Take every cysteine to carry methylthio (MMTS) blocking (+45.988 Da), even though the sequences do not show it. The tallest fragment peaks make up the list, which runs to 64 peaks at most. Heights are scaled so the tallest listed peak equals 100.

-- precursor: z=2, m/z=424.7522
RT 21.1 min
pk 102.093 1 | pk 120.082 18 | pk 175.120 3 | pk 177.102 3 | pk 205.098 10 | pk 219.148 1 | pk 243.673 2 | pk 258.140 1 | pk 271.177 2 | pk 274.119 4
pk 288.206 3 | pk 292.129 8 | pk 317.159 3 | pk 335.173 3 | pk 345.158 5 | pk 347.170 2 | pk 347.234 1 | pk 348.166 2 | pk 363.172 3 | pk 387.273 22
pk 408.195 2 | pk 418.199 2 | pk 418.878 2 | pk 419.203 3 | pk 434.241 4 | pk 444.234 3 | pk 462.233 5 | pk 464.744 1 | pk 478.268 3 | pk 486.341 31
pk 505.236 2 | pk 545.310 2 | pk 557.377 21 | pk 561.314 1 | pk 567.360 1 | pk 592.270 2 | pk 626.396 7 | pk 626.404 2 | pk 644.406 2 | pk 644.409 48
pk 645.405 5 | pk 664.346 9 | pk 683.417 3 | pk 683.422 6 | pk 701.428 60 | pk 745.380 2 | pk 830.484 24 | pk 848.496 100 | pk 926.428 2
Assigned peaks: [(175.120, "y1"), (288.206, "y2"), (387.273, "y3"), (486.341, "y4"), (243.673, "y4++"), (557.377, "y5"), (644.409, "y6"), (701.428, "y7"), (205.098, "b2"), (292.129, "b3"), (363.172, "b4"), (462.233, "b5"), (561.314, "b6"), (271.177, "y2-NH3"), (626.396, "y6-H2O"), (683.417, "y7-H2O"), (274.119, "b3-H2O"), (345.158, "b4-H2O"), (444.234, "b5-H2O"), (177.102, "a2"), (335.173, "a4"), (434.241, "a5"), (848.496, "precursor"), (258.140, "int. SAV"), (120.082, "immonium F"), (645.405, "y6 isotope")]
Sequences that fit:
* FGSAVVLR	99%
Calculated monoisotopic mass: 847.4916 Da; Matched intensity: 83%; Backbone bonds with an ion: 7 of 7

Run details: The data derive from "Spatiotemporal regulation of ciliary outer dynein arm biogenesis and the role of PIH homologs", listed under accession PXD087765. Sample species: Trypanosoma brucei. Recorded for this sample: genotype: PIH1D1 RNAi knockdown. Enzymatic digestion was performed using trypsin. Which instrument? TripleTOF 5600.